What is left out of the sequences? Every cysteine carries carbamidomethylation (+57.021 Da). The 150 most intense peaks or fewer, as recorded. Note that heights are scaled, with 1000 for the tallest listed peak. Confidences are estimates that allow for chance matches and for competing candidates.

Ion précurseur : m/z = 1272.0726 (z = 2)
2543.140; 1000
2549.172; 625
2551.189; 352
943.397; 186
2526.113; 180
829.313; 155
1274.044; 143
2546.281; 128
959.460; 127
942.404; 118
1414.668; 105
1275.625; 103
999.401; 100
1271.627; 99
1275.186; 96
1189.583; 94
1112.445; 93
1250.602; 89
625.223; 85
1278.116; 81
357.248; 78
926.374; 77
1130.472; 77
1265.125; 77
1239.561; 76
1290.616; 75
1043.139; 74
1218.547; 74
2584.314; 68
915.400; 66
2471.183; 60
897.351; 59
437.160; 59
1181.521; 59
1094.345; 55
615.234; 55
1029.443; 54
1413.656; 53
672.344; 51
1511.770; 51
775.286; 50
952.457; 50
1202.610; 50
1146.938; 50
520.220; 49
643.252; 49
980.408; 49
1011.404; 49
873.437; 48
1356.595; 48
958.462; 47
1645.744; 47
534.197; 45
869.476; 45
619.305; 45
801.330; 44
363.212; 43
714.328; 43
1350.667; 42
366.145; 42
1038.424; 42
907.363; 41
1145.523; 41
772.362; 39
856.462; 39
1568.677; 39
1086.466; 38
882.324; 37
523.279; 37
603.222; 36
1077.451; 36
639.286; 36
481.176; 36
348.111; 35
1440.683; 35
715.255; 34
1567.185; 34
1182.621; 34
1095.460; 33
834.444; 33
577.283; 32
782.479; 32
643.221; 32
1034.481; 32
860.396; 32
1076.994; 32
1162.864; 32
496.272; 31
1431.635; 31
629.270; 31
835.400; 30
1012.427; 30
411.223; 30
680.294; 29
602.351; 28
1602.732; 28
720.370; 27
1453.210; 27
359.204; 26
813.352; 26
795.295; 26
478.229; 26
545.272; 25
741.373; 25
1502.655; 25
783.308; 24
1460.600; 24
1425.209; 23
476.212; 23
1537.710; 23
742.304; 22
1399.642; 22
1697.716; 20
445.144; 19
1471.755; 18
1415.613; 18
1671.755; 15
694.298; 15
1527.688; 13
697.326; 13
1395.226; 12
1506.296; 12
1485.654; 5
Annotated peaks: b6 (829.313); y8 (959.460); b7 (942.404); b9-18 (1112.445); b5-18 (625.223); y3 (357.248); b9 (1130.472); b8 (1029.443); y12 (1413.656); b8-18 (1011.404); b11 (1356.595)
Potential peptides: {"NDYSYWLSTPEPMPMNMEPLK": 0.90}
Molecular formula: C114H167N25O35S3; Intensity explained: 12%; Measured neutral mass: 2542.131 Da

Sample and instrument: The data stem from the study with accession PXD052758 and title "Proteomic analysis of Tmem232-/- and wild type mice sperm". This sample is of Mus musculus origin. The protein sample was treated with trypsin for digestion. Run on timsTOF Pro. Where isotope peaks gave a fragment's charge, it was converted to its singly charged m/z.